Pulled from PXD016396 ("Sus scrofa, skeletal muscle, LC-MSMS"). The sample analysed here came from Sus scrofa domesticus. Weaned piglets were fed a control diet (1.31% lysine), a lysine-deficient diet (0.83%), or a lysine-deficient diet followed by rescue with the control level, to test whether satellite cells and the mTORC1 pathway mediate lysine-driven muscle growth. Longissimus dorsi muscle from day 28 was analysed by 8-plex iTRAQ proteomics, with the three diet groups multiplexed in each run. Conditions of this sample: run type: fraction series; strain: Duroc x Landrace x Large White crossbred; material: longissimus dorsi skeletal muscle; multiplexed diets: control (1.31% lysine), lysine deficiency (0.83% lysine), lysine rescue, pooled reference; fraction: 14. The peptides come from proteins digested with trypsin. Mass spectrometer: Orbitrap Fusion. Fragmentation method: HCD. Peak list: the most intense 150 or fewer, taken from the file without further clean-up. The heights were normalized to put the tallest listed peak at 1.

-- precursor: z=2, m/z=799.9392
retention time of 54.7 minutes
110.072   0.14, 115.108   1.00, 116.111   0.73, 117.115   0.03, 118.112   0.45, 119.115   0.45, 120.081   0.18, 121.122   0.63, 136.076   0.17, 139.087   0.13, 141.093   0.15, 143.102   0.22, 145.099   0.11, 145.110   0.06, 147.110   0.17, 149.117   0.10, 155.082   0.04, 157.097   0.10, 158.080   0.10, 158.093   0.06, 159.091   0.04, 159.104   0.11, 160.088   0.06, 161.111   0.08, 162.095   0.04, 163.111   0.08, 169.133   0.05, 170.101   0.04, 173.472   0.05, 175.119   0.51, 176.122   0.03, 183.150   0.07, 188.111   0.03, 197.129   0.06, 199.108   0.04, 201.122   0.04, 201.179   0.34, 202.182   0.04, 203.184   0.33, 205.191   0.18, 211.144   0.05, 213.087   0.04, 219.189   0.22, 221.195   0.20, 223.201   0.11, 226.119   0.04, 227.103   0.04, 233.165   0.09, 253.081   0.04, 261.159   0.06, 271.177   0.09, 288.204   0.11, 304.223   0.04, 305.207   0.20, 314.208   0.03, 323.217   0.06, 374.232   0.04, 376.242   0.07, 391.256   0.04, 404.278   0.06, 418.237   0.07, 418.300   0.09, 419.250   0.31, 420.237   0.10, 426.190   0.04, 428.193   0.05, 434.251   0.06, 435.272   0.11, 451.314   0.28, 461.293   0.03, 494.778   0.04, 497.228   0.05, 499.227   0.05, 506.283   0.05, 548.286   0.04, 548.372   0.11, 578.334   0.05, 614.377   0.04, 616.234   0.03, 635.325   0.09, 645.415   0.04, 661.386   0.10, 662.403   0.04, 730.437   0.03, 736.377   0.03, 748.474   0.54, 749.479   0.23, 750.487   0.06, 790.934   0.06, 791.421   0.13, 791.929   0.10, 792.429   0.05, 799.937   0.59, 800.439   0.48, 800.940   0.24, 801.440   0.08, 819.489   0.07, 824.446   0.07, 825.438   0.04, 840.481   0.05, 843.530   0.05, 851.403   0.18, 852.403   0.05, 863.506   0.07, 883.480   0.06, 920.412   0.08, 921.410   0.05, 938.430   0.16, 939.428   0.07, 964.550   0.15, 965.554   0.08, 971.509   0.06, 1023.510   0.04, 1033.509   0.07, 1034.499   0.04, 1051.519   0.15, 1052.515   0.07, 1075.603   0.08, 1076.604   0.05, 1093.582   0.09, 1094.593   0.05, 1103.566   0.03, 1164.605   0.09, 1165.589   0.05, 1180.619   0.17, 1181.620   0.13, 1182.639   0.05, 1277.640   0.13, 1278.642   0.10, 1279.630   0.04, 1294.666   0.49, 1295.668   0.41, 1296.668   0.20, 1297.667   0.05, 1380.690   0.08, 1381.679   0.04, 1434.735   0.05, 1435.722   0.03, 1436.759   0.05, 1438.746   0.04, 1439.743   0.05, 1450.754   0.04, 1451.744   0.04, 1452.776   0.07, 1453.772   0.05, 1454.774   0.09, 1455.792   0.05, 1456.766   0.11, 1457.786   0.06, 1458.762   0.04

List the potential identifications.
[iTRAQ8plex]-NSETDSIIFIR [99%]

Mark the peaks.
reporter ion 115.108; reporter ion 116.111; reporter ion 117.115; reporter ion 118.112; reporter ion 119.115; reporter ion 121.122; y1-NH3 158.093; y1 175.119; y1 isotope 176.122; y2-NH3 271.177; y2 288.204; internal SII 314.208; a1 391.256; y3-NH3 418.237; b1 419.250; y3 435.272; b2 506.283; b3 635.325; b4 736.377; y6 748.474; y6 isotope 749.479; y6 2nd isotope 750.487; precursor-H2O^2 790.934; precursor-NH3^2 791.421; precursor-NH3^2 isotope 791.929; precursor-NH3^2 2nd isotope 792.429; precursor^2 799.937; precursor^2 isotope 800.439; precursor^2 2nd isotope 800.940; precursor^2 3rd isotope 801.440; b5 851.403; b5 isotope 852.403; y7 863.506; b6-H2O 920.412; b6-H2O isotope 921.410; b6 938.430; b6 isotope 939.428; y8 964.550; y8 isotope 965.554; b7-H2O 1033.509; b7-NH3 1034.499; b7 1051.519; b7 isotope 1052.515; y9 1093.582; y9 isotope 1094.593; b8 1164.605; y10 1180.619; y10 isotope 1181.620; b9-NH3 1294.666; b9-NH3 isotope 1295.668; b9-NH3 2nd isotope 1296.668; b9-NH3 3rd isotope 1297.667